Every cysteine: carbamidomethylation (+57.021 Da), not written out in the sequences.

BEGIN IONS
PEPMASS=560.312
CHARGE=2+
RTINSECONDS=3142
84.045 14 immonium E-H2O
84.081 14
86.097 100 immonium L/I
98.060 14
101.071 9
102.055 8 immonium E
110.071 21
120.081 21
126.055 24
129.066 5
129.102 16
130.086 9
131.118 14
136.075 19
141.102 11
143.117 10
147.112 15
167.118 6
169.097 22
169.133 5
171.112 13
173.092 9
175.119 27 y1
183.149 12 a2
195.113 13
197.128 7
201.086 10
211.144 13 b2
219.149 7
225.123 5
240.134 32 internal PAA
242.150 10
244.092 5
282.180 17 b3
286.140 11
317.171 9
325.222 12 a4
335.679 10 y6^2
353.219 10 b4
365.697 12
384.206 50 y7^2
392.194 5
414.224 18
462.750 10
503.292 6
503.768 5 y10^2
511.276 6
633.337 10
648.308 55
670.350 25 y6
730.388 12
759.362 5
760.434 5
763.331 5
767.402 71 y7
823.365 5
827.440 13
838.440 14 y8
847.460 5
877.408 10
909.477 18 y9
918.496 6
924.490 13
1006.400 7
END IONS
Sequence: LPAAPPTAPER, 99%
Molecular formula: C50H82N14O15
Theoretical neutral mass: 1118.6084 Da
Cleavages seen: 6 of 10
Protein match: Reticulon-4 (Rtn4, Q99P72)
Residues: 92-102
Species: Mus musculus
Specificity: one end was not made by the enzyme

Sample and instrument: The sample under study is from Mus musculus. Conditions of this sample: genotype: wild type. The peptides result from digestion with trypsin. Mass spectrometer Q Exactive Plus, fragmentation HCD.